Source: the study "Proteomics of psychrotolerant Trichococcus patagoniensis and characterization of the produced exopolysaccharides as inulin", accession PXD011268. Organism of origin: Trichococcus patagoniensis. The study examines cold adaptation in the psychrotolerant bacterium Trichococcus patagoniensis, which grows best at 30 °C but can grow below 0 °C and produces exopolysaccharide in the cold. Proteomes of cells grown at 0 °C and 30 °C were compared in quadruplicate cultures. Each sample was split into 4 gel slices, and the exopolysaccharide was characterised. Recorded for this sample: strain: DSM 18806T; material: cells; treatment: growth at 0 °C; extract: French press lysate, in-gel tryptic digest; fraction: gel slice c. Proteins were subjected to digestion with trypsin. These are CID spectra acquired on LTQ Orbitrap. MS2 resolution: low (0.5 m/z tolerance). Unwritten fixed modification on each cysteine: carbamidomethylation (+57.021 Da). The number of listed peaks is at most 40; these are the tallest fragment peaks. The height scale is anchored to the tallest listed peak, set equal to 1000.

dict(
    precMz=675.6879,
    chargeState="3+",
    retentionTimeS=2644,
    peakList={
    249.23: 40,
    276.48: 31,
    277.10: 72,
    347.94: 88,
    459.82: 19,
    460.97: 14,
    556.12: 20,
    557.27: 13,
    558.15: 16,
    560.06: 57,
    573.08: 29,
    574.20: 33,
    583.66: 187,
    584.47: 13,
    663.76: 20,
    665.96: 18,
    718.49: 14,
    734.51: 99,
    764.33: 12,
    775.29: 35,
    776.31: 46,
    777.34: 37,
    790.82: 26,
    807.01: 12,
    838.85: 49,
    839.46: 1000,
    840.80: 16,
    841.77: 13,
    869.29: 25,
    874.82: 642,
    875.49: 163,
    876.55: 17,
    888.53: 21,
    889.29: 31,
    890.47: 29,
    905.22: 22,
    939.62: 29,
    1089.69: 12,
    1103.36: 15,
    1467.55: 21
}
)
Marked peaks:
y12 1467.55
y12 2+ 734.51
y13 2+ +L 790.82
y14 2+ +P 839.46
y14 3+ 560.06
y15 2+ +A 874.82
y15 3+ 583.66
y16 2+ +E 939.62
b2 +FE 277.10
b3 +A 347.94
b5 +PL 558.15
b15 2+ 869.29
Top candidate: FEAPLPDFYSEKLAELR (prob. 90%)
Modified residues: none
Molecular formula: C95H141N21O28
Error: +8.1 ppm
Cleavages seen: 6 of 16
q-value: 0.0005
Protein match: Pseudouridine synthase (C8U37_10890, A0A2T5IL43)
Organism: Trichococcus patagoniensis